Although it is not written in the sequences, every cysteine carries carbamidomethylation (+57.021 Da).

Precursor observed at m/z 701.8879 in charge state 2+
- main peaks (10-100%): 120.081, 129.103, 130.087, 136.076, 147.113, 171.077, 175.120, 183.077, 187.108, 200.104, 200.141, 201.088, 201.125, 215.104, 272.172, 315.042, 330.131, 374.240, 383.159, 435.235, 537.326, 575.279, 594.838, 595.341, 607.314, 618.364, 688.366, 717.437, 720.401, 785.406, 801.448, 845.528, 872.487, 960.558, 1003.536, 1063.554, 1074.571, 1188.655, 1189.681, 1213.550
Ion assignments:
y1: 147.113
y3: 374.240
y5: 618.364
y6: 717.437
y7: 845.528
y8: 960.558
y9 2+: 537.326
y10: 1188.655
y10 2+: 594.838
b2: 215.104
b3: 330.131
b7: 785.406
y1-H2O: 129.103
y1-NH3: 130.087
a2: 187.108
y10 2+ iso1: 595.341
Peptide call: DVDIDKVMINLK
Match probability: 0.99
Next best: nothing close
Mods: none
Formula: C61H107N15O20S
Share of listed intensity explained: 40%
Backbone bonds with an ion: 8 of 11
Protein: Mediator of RNA polymerase II transcription subunit 16 (MED16, Q9Y2X0)
Location: 589-600
Species: Homo sapiens
Observed mass: 1401.761 Da
Residues the ladder does not order: D1-V2, M8-I9, N10-L11

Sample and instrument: The sample material stems from Homo sapiens. Fragmentation | HCD.